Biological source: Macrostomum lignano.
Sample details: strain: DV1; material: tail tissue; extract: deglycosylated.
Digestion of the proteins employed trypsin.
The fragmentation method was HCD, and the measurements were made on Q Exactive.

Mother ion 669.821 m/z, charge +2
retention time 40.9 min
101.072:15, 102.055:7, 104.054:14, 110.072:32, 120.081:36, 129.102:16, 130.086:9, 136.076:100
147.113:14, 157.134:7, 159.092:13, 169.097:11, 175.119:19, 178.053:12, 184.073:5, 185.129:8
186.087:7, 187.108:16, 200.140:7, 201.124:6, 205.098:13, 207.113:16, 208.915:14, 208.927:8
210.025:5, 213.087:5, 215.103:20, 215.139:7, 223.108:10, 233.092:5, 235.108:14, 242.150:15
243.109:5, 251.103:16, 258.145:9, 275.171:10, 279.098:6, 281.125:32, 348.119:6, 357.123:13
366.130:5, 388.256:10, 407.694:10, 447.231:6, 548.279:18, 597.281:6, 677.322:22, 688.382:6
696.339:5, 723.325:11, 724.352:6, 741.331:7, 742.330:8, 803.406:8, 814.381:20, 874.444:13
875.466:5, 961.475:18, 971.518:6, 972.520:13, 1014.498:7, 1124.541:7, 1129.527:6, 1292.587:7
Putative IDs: {"VDYSADNWLQK": 0.99}
Mods: none
Formula: C60H87N15O20
Share of listed intensity explained: 36%
Cleavages seen: 8 of 10
Neutral mass: 1337.627 Da
Residues the ladder does not order: V1-D2, N7-W8
Fragment annotation: 101.072 Imm-Q, 129.102 y1-H2O, 130.086 y1-NH3, 136.076 Imm-Y, 147.113 y1, 159.092 Imm-W, 187.108 a2, 215.103 b2, 258.145 y2-NH3, 275.171 y2, 348.119 int(DYS-H2O), 366.130 int(DYS), 388.256 y3, 688.382 y5, 803.406 y6, 874.444 y7, 961.475 y8, 1124.541 y9